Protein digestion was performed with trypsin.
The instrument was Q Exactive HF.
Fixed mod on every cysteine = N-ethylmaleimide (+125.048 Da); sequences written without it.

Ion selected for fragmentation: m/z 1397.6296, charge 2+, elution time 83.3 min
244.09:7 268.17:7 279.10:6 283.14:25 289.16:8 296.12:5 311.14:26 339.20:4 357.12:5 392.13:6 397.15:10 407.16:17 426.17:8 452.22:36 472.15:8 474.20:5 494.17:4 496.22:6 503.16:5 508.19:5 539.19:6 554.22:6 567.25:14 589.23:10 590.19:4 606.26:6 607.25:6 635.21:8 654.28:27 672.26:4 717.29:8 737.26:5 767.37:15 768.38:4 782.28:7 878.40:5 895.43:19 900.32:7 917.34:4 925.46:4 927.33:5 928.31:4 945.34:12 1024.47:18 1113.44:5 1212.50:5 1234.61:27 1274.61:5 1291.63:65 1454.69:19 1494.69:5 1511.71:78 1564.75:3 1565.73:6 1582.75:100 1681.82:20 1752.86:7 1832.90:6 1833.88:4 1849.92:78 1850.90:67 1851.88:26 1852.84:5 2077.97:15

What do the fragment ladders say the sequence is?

From precursor m/z 1397.6296 and charge 2+, the neutral mass comes to 2793.245 Da.

y series read C-terminus first; origin at water plus a proton (19.018):
y2 289.16: +270.14 = tentatively N + R, order unknown
y3 452.22: +163.06 = Y
y4 567.25: +115.03 = D
y5 654.28: +87.03 = S
y6 767.37: +113.09 = L/I
y7 895.43: +128.06 = Q
y8 1024.47: +129.04 = E
y10 1234.61: +210.14 = tentatively L/I + P, order unknown
y11 1291.63: +57.02 = G
y12 1454.69: +163.06 = Y
y13 1511.71: +57.02 = G
y14 1582.75: +71.04 = A
y15 1681.82: +99.07 = V
y16 1752.86: +71.04 = A
y17 1849.92: +97.06 = P
y18 2077.97: +228.05 = C(+125.05)
Subtract the last y ion from the whole peptide (MH+): 716.28 = an unassigned stretch

b series, reading in from the N-terminus, initial value a proton (1.007):
b2 311.14: +310.13 = tentatively F + Y, order unknown
b3 474.20: +163.06 = Y
b4 589.23: +115.03 = D
b5 717.29: +128.06 = Q
b6 945.34: +228.05 = C(+125.05)
b8 1113.44: +168.10 = tentatively A + P, order unknown
b9 1212.50: +99.06 = V

Partial sequence: {310.13}YDQCPAVAGYG{210.14}EQLSDY{270.14}. L stands for leucine or isoleucine, which have the same mass.

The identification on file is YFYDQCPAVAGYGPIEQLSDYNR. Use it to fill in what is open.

310.13: YF, 310.132 by calculation
210.14: PI, 210.137 by calculation
270.14: NR, 270.144 by calculation
Peptide mass: 2793.238 Da (calculated).

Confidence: high, 99%
Peak annotations: 1582.75 is y14, 1849.92 is y17, 1511.71 is y13, 1291.63 is y11, 452.22 is y3, 1234.61 is y10, 654.28 is y5, 311.14 is b2, 283.14 is a2, 1681.82 is y15, 895.43 is y7, 1454.69 is y12, 1024.47 is y8, 407.16 is internal YDQ, 767.37 is y6, 2077.97 is y18, 567.25 is y4, 945.34 is b6, 589.23 is b4, 397.15 is internal CPA, 472.15 is internal DQC, 289.16 is y2, 426.17 is internal FYD, 635.21 is internal YDQC, 717.29 is b5, 268.17 is internal PAV, 1752.86 is y16, 244.09 is internal DQ, 279.10 is internal YD, 1565.73 is y14-NH3, 554.22 is internal FYDQ, 496.22 is internal CPAV, 1832.90 is y17-NH3, 1212.50 is b9, 1494.69 is y13-NH3, 878.40 is y7-NH3, 474.20 is b3, 1274.61 is y11-NH3, 357.12 is internal QC, 1113.44 is b8, 928.31 is b6-NH3, 925.46 is y17^2, 339.20 is internal PAVA, 1564.75 is y14-H2O